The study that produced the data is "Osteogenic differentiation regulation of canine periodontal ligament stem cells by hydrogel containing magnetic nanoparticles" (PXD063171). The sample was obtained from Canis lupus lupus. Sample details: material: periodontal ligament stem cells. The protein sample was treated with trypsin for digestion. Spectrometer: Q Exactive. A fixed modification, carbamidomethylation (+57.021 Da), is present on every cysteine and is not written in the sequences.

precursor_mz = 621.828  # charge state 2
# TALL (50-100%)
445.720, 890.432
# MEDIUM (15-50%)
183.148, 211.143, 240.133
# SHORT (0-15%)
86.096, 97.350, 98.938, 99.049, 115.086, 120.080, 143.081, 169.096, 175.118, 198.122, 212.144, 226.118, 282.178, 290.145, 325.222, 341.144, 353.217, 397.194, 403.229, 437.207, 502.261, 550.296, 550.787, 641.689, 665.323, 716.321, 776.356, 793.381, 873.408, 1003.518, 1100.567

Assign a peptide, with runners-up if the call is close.
- AAPLPQDFLDR (prob. 99%)

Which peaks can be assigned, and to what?
175.118 (y1), 290.145 (y2), 403.229 (y3), 550.296 (y4), 665.323 (y5), 793.381 (y6), 397.194 (y6²⁺), 890.432 (y7), 445.720 (y7²⁺), 1003.518 (y8), 502.261 (y8²⁺), 1100.567 (y9), 550.787 (y9²⁺), 143.081 (b2), 240.133 (b3), 353.217 (b4), 776.356 (y6-NH3), 873.408 (y7-NH3), 437.207 (y7-NH3²⁺), 115.086 (a2), 325.222 (a4), 169.096 (int. AP), 183.148 (int. PL-CO), 198.122 (int. PQ-CO), 211.143 (int. PL), 226.118 (int. PQ), 282.178 (int. APL), 341.144 (int. PQD), 716.321 (int. PQDFLD), 86.096 (imm L/I), 120.080 (imm F)